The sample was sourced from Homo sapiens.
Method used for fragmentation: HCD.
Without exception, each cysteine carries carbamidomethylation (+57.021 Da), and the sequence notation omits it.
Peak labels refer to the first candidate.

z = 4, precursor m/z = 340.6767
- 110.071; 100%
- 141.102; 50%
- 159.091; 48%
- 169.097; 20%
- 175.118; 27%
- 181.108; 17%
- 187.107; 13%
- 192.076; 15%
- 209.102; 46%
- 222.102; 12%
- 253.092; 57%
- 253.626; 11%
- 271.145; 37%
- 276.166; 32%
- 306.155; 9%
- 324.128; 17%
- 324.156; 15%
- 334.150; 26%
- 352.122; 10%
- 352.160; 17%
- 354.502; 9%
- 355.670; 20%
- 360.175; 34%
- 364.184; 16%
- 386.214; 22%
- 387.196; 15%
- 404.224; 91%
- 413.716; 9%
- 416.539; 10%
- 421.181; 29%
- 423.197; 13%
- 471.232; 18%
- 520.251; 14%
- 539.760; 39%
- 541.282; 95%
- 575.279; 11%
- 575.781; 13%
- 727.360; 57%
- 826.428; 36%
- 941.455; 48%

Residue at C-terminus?
Arginine, written R.

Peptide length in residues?
The peptide has 11 residues.

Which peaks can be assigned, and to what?
175.118 y1, 276.166 y2, 404.224 y3, 541.282 y4, 271.145 y4++, 727.360 y5, 364.184 y5++, 826.428 y6, 413.716 y6++, 941.455 y7, 471.232 y7++, 539.760 y8++, 360.175 y8+++, 575.279 y9++, 386.214 y3-H2O, 387.196 y3-NH3, 355.670 y5-NH3++, 141.102 internal-PA-CO, 169.097 internal-PA, 181.108 internal-AH-CO, 209.102 internal-AH, 253.092 internal-HD, 306.155 internal-PAH, 324.128 internal-AHD, 352.160 internal-HDV, 421.181 internal-PAHD, 423.197 internal-AHDV, 520.251 internal-PAHDV, 110.071 immonium H, 159.091 immonium W, 575.781 y9++ isotope

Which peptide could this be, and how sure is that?
IPAHDVWHQTR 99%

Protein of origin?
Sphingomyelin phosphodiesterase (SMPD1, P17405), residues 281 to 291.

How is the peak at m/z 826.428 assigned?
The peak at m/z 826.428 is the ion y6, which here means the last 6 residues (VWHQTR), charge 1+.

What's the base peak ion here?
The peak at m/z 110.071 is immonium H: the immonium ion of histidine.